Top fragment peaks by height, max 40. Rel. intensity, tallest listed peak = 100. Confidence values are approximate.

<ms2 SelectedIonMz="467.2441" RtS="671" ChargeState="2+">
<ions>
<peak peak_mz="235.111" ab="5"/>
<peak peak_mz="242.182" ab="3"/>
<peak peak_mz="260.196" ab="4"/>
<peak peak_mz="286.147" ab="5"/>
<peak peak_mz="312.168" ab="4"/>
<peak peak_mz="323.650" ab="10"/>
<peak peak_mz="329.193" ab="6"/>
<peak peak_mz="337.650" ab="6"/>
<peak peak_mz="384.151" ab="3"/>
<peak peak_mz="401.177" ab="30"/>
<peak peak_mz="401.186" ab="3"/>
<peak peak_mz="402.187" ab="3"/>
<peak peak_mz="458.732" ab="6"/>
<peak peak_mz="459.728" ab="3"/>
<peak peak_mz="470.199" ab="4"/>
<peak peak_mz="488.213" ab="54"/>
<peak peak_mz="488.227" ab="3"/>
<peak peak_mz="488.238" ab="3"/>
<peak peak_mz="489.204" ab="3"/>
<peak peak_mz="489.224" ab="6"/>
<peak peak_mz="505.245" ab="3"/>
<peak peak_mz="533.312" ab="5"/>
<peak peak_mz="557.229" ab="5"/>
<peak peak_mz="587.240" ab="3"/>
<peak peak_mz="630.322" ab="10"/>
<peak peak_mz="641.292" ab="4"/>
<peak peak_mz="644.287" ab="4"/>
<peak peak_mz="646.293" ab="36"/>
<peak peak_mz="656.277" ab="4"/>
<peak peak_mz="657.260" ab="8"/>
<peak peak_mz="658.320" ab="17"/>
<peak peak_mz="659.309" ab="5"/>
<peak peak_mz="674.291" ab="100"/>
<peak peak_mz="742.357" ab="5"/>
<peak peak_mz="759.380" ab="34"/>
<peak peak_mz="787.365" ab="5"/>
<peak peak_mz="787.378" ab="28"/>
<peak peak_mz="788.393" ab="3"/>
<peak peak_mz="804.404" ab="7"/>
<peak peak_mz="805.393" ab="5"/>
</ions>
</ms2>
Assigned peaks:
| m/z | ion |
|---|---|
| 260.20 | y2 |
| 533.31 | y4 |
| 286.15 | b2 |
| 401.18 | b3 |
| 488.21 | b4 |
| 674.29 | b5 |
| 337.65 | b5 2+ |
| 787.38 | b6 |
| 630.32 | y5-H2O |
| 759.38 | y6-H2O |
| 384.15 | b3-NH3 |
| 470.20 | b4-H2O |
| 656.28 | b5-H2O |
| 657.26 | b5-NH3 |
| 646.29 | a5 |
| 458.73 | prec-NH3 2+ |
Plausible peptides:
- REDSWLK | medium
Neutral mass: 932.474 Da

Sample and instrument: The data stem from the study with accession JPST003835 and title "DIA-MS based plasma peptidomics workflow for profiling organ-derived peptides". In terms of species, the sample is from Mus musculus. The study builds a DIA-MS peptidomics workflow for mouse plasma, using organ-derived peptides to make empirical spectral libraries. Peptide extracts from plasma and eleven organs were acquired by DDA and DIA, used to build libraries, and then applied to plasma DIA data. The experiment did not involve protease digestion of the sample. Data acquired on timsTOF HT.